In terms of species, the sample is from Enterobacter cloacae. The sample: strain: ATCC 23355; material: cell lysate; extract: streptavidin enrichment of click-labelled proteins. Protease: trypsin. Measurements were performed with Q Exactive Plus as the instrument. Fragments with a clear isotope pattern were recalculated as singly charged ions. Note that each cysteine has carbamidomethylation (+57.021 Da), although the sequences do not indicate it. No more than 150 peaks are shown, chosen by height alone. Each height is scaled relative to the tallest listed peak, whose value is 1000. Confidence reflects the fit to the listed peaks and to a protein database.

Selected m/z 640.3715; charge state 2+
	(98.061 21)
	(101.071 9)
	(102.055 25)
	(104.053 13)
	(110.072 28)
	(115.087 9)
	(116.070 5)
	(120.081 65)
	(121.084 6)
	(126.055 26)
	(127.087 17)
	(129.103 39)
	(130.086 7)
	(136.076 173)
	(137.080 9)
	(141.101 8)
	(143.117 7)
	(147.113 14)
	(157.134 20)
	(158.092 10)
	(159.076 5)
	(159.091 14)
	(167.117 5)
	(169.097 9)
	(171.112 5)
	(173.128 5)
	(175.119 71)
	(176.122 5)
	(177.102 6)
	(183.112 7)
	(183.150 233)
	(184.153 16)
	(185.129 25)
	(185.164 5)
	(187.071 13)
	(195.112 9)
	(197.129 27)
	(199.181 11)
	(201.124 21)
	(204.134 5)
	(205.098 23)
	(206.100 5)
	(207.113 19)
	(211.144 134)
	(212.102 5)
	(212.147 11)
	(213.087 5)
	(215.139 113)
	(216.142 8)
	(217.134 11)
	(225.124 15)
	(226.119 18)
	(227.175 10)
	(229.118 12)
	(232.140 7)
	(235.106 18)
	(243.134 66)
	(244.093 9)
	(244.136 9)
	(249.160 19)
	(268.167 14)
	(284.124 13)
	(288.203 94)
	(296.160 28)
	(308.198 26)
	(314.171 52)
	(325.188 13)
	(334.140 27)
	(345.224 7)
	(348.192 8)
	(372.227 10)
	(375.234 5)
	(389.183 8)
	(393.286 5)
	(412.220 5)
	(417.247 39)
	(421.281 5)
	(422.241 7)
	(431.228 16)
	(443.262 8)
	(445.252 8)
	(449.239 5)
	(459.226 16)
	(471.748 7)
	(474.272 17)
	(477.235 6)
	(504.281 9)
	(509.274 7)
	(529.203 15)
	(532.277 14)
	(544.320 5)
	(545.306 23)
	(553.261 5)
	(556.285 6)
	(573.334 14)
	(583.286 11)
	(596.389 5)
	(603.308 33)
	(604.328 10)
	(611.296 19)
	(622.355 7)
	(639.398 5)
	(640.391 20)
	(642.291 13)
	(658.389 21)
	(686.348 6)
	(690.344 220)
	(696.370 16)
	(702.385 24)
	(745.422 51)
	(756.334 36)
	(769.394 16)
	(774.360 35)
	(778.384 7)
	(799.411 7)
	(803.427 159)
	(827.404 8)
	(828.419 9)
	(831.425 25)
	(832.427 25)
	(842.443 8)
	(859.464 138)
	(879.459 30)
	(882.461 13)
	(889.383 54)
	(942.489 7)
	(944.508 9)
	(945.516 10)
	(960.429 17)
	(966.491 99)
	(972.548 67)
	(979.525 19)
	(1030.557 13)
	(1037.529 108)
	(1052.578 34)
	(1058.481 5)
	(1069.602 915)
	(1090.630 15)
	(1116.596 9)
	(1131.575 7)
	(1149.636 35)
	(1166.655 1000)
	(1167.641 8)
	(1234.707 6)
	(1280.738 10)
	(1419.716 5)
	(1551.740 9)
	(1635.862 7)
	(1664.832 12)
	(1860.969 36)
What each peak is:
175.119 → y1
288.203 → y2
417.247 → y3
545.306 → y4
658.389 → y5
745.422 → y6
859.464 → y7
972.548 → y8
1069.602 → y9
1166.655 → y10
211.144 → b2
308.198 → b3
421.281 → b4
622.355 → b6
158.092 → y1-NH3
842.443 → y7-NH3
1052.578 → y9-NH3
1149.636 → y10-NH3
183.150 → a2
393.286 → a4
167.117 → PP-CO internal
173.128 → SI-CO internal
183.112 → SI-H2O internal
195.112 → PP internal
201.124 → SI internal
215.139 → EL-CO internal
225.124 → EL-H2O internal
243.134 → EL internal
325.188 → PLN internal
412.220 → PLNS internal
422.241 → PPLN internal
509.274 → PPLNS internal
101.071 → Q immonium
102.055 → E immonium
176.122 → y1 iso1
184.153 → a2 iso1
212.147 → b2 iso1
216.142 → EL-CO internal iso1
244.136 → EL internal iso1
Match: LPPLNSIQELR
Est. probability: 0.99
Chemical formula: C57H98N16O17
Theoretical neutral mass: 1278.7296 Da
Share of listed intensity explained: 59%
Bond coverage: 10 of 10